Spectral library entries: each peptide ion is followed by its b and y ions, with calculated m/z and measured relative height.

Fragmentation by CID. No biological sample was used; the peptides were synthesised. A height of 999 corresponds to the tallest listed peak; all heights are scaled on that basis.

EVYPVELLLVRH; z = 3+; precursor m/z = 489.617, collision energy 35
156.077 (3) [y(1)+]
206.127 (1) [y(3)++]
229.118 (4) [b(2)+]
262.669 (3) [y(4)++]
312.178 (2) [y(2)+]
319.211 (1) [y(5)++]
392.182 (1) [b(3)+]
411.246 (5) [y(3)+]
440.274 (15) [y(7)++]
489.808 (1) [y(8)++]
524.330 (4) [y(4)+]
538.335 (999) [y(9)++]
588.303 (1) [b(5)+]
619.866 (178) [y(10)++]
637.414 (2) [y(5)+]
656.387 (2) [b(11)++]
669.401 (1) [y(11)++]
717.345 (1) [b(6)+]
750.498 (1) [y(6)+]
830.429 (1) [b(7)+]
879.541 (1) [y(7)+]
943.513 (1) [b(8)+]

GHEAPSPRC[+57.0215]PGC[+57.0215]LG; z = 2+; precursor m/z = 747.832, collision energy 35
324.130 (226) [b(3)+]
349.154 (27) [y(3)+]
395.167 (339) [b(4)+]
406.175 (6) [y(4)+]
410.184 (7) [y(7)++]
492.220 (28) [b(5)+]
502.226 (15) [y(9)++]
503.228 (79) [y(5)+]
545.248 (22) [b(10)++]
550.752 (62) [y(10)++]
573.759 (17) [b(11)++]
579.252 (90) [b(6)+]
586.271 (34) [y(11)++]
650.792 (25) [y(12)++]
653.774 (290) [b(12)++]
663.259 (61) [y(6)+]
676.305 (34) [b(7)+]
710.316 (520) [b(13)++]
719.322 (64) [y(13)++]
819.360 (12) [y(7)+]
832.406 (42) [b(8)+]
916.413 (172) [y(8)+]
992.437 (120) [b(9)+]
1003.445 (65) [y(9)+]
1089.489 (4) [b(10)+]
1100.498 (999) [y(10)+]
1146.511 (16) [b(11)+]
1171.535 (287) [y(11)+]
1300.577 (180) [y(12)+]
1306.542 (5) [b(12)+]

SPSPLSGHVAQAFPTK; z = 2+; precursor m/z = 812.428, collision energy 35
248.160 (6) [y(2)+]
272.124 (9) [b(3)+]
345.213 (234) [y(3)+]
369.177 (10) [b(4)+]
382.190 (1) [b(8)++]
431.245 (2) [y(8)++]
482.261 (21) [b(5)+]
492.282 (114) [y(4)+]
499.775 (3) [y(9)++]
528.285 (7) [y(10)++]
531.272 (8) [b(11)++]
563.319 (77) [y(5)+]
566.791 (12) [b(12)++]
569.293 (36) [b(6)+]
571.801 (22) [y(11)++]
626.314 (34) [b(7)+]
628.343 (23) [y(12)++]
640.325 (15) [b(13)++]
676.870 (999) [y(13)++]
688.852 (17) [b(14)++]
691.377 (64) [y(6)+]
720.386 (654) [y(14)++]
739.375 (22) [b(15)++]
762.414 (201) [y(7)+]
763.373 (65) [b(8)+]
768.912 (86) [y(15)++]
861.483 (123) [y(8)+]
862.442 (119) [b(9)+]
933.479 (64) [b(10)+]
998.542 (100) [y(9)+]
1055.563 (192) [y(10)+]
1061.537 (87) [b(11)+]
1132.575 (139) [b(12)+]
1142.595 (200) [y(11)+]
1255.679 (27) [y(12)+]
1279.643 (495) [b(13)+]
1352.732 (102) [y(13)+]
1376.696 (2) [b(14)+]
1439.764 (44) [y(14)+]
1477.743 (11) [b(15)+]
1536.817 (2) [y(15)+]

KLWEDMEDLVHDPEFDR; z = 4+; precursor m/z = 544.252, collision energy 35
175.119 (13) [y(1)+]
219.111 (35) [y(3)++]
242.186 (54) [b(2)+]
279.158 (11) [b(4)++]
290.146 (22) [y(2)+]
305.803 (2) [y(7)+++]
332.158 (52) [y(5)++]
336.671 (17) [b(5)++]
376.521 (112) [y(9)+++]
389.672 (29) [y(6)++]
402.191 (79) [b(6)++]
428.266 (100) [b(3)+]
437.214 (206) [y(3)+]
457.877 (381) [y(11)+++]
458.201 (381) [y(7)++]
466.224 (29) [b(11)+++]
466.713 (318) [b(7)++]
501.558 (141) [y(12)+++]
504.566 (5) [b(12)+++]
507.736 (820) [y(8)++]
524.226 (186) [b(8)++]
536.917 (4) [b(13)+++]
557.308 (100) [b(4)+]
564.278 (341) [y(9)++]
579.931 (75) [b(14)+++]
580.768 (199) [b(9)++]
582.914 (44) [y(14)+++]
621.791 (999) [y(10)++]
630.302 (51) [b(10)++]
644.940 (116) [y(15)+++]
663.310 (30) [y(5)+]
667.296 (8) [b(16)+++]
672.335 (232) [b(5)+]
682.635 (21) [y(16)+++]
686.312 (759) [y(11)++]
698.832 (17) [b(11)++]
751.833 (29) [y(12)++]
756.345 (86) [b(12)++]
778.337 (14) [y(6)+]
803.376 (246) [b(6)+]
809.346 (23) [y(13)++]
869.393 (62) [b(14)++]
915.396 (11) [y(7)+]
932.418 (68) [b(7)+]
942.927 (5) [b(15)++]
966.907 (1) [y(15)++]
1000.441 (2) [b(16)++]
1014.464 (7) [y(8)+]
1047.445 (94) [b(8)+]
1160.529 (4) [b(9)+]
1242.575 (1) [y(10)+]

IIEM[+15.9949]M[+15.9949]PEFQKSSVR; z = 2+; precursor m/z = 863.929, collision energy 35
274.187 (14) [y(2)+]
356.218 (29) [b(3)+]
361.219 (68) [y(3)+]
426.240 (12) [y(7)++]
448.251 (198) [y(4)+]
490.762 (6) [y(8)++]
503.253 (68) [b(4)+]
539.288 (27) [y(9)++]
576.346 (141) [y(5)+]
612.806 (32) [y(10)++]
640.307 (12) [b(10)++]
650.289 (92) [b(5)+]
686.323 (394) [y(11)++]
704.405 (134) [y(6)+]
747.342 (20) [b(6)+]
750.845 (638) [y(12)++]
807.387 (148) [y(13)++]
851.473 (161) [y(7)+]
876.384 (43) [b(7)+]
980.516 (40) [y(8)+]
1023.453 (46) [b(8)+]
1077.569 (999) [y(9)+]
1151.511 (70) [b(9)+]
1224.604 (130) [y(10)+]
1279.606 (40) [b(10)+]
1366.638 (37) [b(11)+]
1371.640 (32) [y(11)+]
1453.670 (19) [b(12)+]
1500.682 (28) [y(12)+]
1552.739 (60) [b(13)+]

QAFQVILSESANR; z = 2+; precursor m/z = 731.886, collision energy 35
289.162 (65) [y(2)+]
332.156 (2) [y(6)++]
347.171 (105) [b(3)+]
360.199 (98) [y(3)+]
447.231 (364) [y(4)+]
475.230 (89) [b(4)+]
494.775 (4) [y(9)++]
574.298 (165) [b(5)+]
576.274 (324) [y(5)+]
632.338 (81) [y(11)++]
663.306 (999) [y(6)+]
687.382 (211) [b(6)+]
776.390 (850) [y(7)+]
800.466 (228) [b(7)+]
887.499 (95) [b(8)+]
889.474 (815) [y(8)+]
988.542 (286) [y(9)+]
1016.541 (81) [b(9)+]
1103.573 (50) [b(10)+]
1116.601 (128) [y(10)+]
1174.610 (14) [b(11)+]
1263.669 (138) [y(11)+]
1288.653 (28) [b(12)+]
1334.706 (15) [y(12)+]

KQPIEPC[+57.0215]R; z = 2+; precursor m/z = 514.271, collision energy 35
175.119 (27) [y(1)+]
234.152 (2) [b(4)++]
257.161 (96) [b(2)+]
281.126 (1) [y(4)++]
298.674 (3) [b(5)++]
337.668 (14) [y(5)++]
354.214 (7) [b(3)+]
386.195 (36) [y(6)++]
427.215 (4) [b(7)++]
432.202 (237) [y(3)+]
450.224 (180) [y(7)++]
467.298 (22) [b(4)+]
561.245 (61) [y(4)+]
596.340 (40) [b(5)+]
674.329 (24) [y(5)+]
693.393 (7) [b(6)+]
771.382 (999) [y(6)+]
853.424 (23) [b(7)+]
899.440 (101) [y(7)+]

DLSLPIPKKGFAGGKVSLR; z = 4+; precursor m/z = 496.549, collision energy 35
175.119 (44) [y(1)+]
188.121 (3) [y(3)++]
201.471 (999) [y(5)+++]
220.478 (4) [y(6)+++]
229.118 (499) [b(2)+]
237.655 (16) [y(4)++]
239.485 (13) [y(7)+++]
263.164 (20) [y(8)+++]
288.203 (41) [y(2)+]
301.703 (12) [y(5)++]
312.187 (19) [y(9)+++]
316.150 (83) [b(3)+]
330.214 (13) [y(6)++]
331.194 (11) [y(10)+++]
331.543 (11) [b(9)+++]
350.550 (16) [b(10)+++]
358.724 (31) [y(7)++]
373.893 (49) [y(11)+++]
375.235 (49) [y(3)+]
394.243 (41) [y(8)++]
416.591 (39) [y(12)+++]
423.252 (36) [b(12)+++]
429.234 (64) [b(4)+]
442.259 (33) [b(13)+++]
448.942 (200) [y(13)+++]
461.266 (74) [b(14)+++]
474.303 (152) [y(4)+]
486.637 (103) [y(14)+++]
496.811 (3) [b(9)++]
525.321 (39) [b(10)++]
526.287 (56) [b(5)+]
536.987 (67) [b(16)+++]
556.682 (813) [y(16)+++]
560.335 (82) [y(11)++]
565.998 (88) [b(17)+++]
598.856 (86) [b(11)++]
602.398 (175) [y(5)+]
603.693 (95) [b(18)+++]
623.388 (161) [y(18)+++]
624.383 (41) [y(12)++]
634.374 (28) [b(12)++]
639.371 (32) [b(6)+]
659.420 (57) [y(6)+]
662.885 (30) [b(13)++]
672.909 (268) [y(13)++]
691.396 (19) [b(14)++]
716.441 (29) [y(7)+]
729.451 (45) [y(14)++]
736.424 (22) [b(7)+]
755.443 (28) [b(15)++]
777.978 (131) [y(15)++]
787.478 (6) [y(8)+]
834.520 (4) [y(16)++]
848.493 (2) [b(17)++]
864.519 (5) [b(8)+]
905.035 (3) [b(18)++]
991.568 (1) [y(10)+]
992.614 (1) [b(9)+]
1049.635 (2) [b(10)+]
1119.663 (1) [y(11)+]
1196.704 (1) [b(11)+]
1344.811 (1) [y(13)+]

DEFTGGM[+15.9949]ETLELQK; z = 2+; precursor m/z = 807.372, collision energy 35
245.077 (82) [b(2)+]
275.171 (62) [y(2)+]
388.255 (231) [y(3)+]
392.145 (119) [b(3)+]
430.740 (11) [y(7)++]
493.193 (160) [b(4)+]
504.258 (17) [y(8)++]
517.298 (399) [y(4)+]
550.214 (57) [b(5)+]
561.279 (26) [y(10)++]
607.236 (77) [b(6)+]
611.803 (284) [y(11)++]
630.382 (176) [y(5)+]
685.337 (999) [y(12)++]
731.430 (226) [y(6)+]
749.858 (220) [y(13)++]
754.271 (130) [b(7)+]
860.472 (197) [y(7)+]
883.314 (79) [b(8)+]
984.362 (75) [b(9)+]
1007.508 (93) [y(8)+]
1064.529 (253) [y(9)+]
1097.446 (200) [b(10)+]
1121.551 (630) [y(10)+]
1222.598 (328) [y(11)+]
1226.488 (203) [b(11)+]
1339.572 (130) [b(12)+]
1369.667 (34) [y(12)+]
1467.631 (140) [b(13)+]
1498.709 (1) [y(13)+]

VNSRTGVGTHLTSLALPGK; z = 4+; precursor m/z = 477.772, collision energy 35
147.113 (6) [y(1)+]
151.097 (6) [y(3)++]
204.134 (12) [y(2)+]
207.639 (16) [y(4)++]
214.119 (60) [b(2)+]
229.130 (2) [b(4)++]
243.158 (12) [y(5)++]
279.653 (3) [b(5)++]
299.700 (22) [y(6)++]
301.151 (293) [b(3)+]
301.187 (293) [y(3)+]
308.164 (7) [b(6)++]
337.177 (7) [b(10)+++]
346.210 (4) [y(10)+++]
357.698 (24) [b(7)++]
374.872 (50) [b(11)+++]
379.892 (1) [y(11)+++]
386.209 (4) [b(8)++]
393.740 (17) [y(8)++]
398.900 (15) [y(12)+++]
408.555 (49) [b(12)+++]
414.271 (109) [y(4)+]
431.922 (56) [y(13)+++]
437.565 (26) [b(13)+++]
450.282 (23) [y(9)++]
450.930 (10) [y(14)+++]
475.260 (1) [b(14)+++]
484.612 (7) [y(15)+++]
485.308 (114) [y(5)+]
498.939 (32) [b(15)+++]
505.262 (46) [b(10)++]
518.811 (9) [y(10)++]
536.634 (37) [b(16)+++]
536.646 (37) [y(16)+++]
558.299 (5) [b(5)+]
561.804 (29) [b(11)++]
565.656 (855) [y(17)+++]
568.985 (13) [b(17)+++]
569.335 (13) [y(11)++]
587.992 (10) [b(18)+++]
597.846 (222) [y(12)++]
598.392 (273) [y(6)+]
603.671 (999) [y(18)+++]
612.328 (16) [b(12)++]
615.321 (22) [b(6)+]
647.380 (132) [y(13)++]
655.844 (95) [b(13)++]
675.891 (7) [y(14)++]
685.424 (63) [y(7)+]
712.386 (125) [b(14)++]
714.389 (6) [b(7)+]
726.414 (10) [y(15)++]
747.905 (290) [b(15)++]
771.411 (1) [b(8)+]
786.472 (39) [y(8)+]
804.447 (27) [b(16)++]
804.465 (27) [y(16)++]
872.458 (2) [b(9)+]
899.556 (7) [y(9)+]
1009.517 (1) [b(10)+]
1036.615 (1) [y(10)+]
1194.684 (1) [y(12)+]

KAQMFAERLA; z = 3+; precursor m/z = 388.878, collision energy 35
164.603 (2) [b(3)++]
180.124 (1) [y(3)++]
200.139 (9) [b(2)+]
203.139 (38) [y(2)+]
230.123 (60) [b(4)++]
244.645 (34) [y(4)++]
280.164 (311) [y(5)++]
303.657 (438) [b(5)++]
328.198 (109) [b(3)+]
339.176 (380) [b(6)++]
353.698 (213) [y(6)++]
359.240 (117) [y(3)+]
403.697 (32) [b(7)++]
419.218 (79) [y(7)++]
459.238 (777) [b(4)+]
481.747 (49) [b(8)++]
483.247 (19) [y(8)++]
488.283 (584) [y(4)+]
518.766 (18) [y(9)++]
538.289 (157) [b(9)++]
559.320 (999) [y(5)+]
606.307 (275) [b(5)+]
677.344 (48) [b(6)+]
706.388 (68) [y(6)+]
837.429 (1) [y(7)+]

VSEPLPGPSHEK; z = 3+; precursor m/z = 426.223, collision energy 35
147.113 (4) [y(1)+]
187.108 (127) [b(2)+]
207.111 (1) [y(3)++]
250.627 (1) [y(4)++]
276.155 (10) [y(2)+]
299.153 (81) [y(5)++]
316.150 (29) [b(3)+]
327.664 (6) [y(6)++]
376.190 (489) [y(7)++]
413.203 (40) [b(4)+]
413.214 (40) [y(3)+]
432.732 (14) [y(8)++]
481.259 (931) [y(9)++]
500.246 (5) [y(4)+]
501.256 (7) [b(10)++]
526.287 (126) [b(5)+]
545.780 (674) [y(10)++]
565.777 (13) [b(11)++]
589.296 (999) [y(11)++]
597.299 (58) [y(5)+]
623.340 (4) [b(6)+]
654.321 (47) [y(6)+]
680.361 (10) [b(7)+]
751.373 (248) [y(7)+]
864.446 (2) [b(9)+]
864.457 (2) [y(8)+]
961.510 (13) [y(9)+]

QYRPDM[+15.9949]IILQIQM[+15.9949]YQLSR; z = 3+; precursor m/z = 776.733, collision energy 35
262.151 (193) [y(2)+]
273.145 (4) [b(4)++]
292.129 (21) [b(2)+]
375.235 (312) [y(3)+]
404.176 (33) [b(6)++]
407.200 (25) [y(6)++]
448.230 (57) [b(3)+]
460.718 (178) [b(7)++]
471.229 (137) [y(7)++]
503.294 (364) [y(4)+]
517.260 (381) [b(8)++]
527.771 (145) [y(8)++]
545.283 (32) [b(4)+]
573.802 (236) [b(9)++]
591.800 (227) [y(9)++]
637.832 (834) [b(10)++]
648.342 (342) [y(10)++]
660.310 (105) [b(5)+]
666.357 (372) [y(5)+]
694.374 (854) [b(11)++]
758.403 (999) [b(12)++]
761.427 (223) [y(12)++]
807.345 (55) [b(6)+]
813.392 (355) [y(6)+]
831.921 (391) [b(13)++]
892.458 (97) [y(14)++]
913.452 (397) [b(14)++]
920.429 (154) [b(7)+]
941.451 (830) [y(7)+]
977.482 (699) [b(15)++]
1019.035 (64) [y(16)++]
1034.024 (555) [b(16)++]
1054.535 (306) [y(8)+]
1077.540 (438) [b(17)++]
1100.566 (96) [y(17)++]
1146.598 (122) [b(9)+]
1182.594 (167) [y(9)+]
1274.656 (94) [b(10)+]
1295.678 (113) [y(10)+]
1387.740 (44) [b(11)+]
1408.762 (8) [y(11)+]
1668.881 (3) [y(13)+]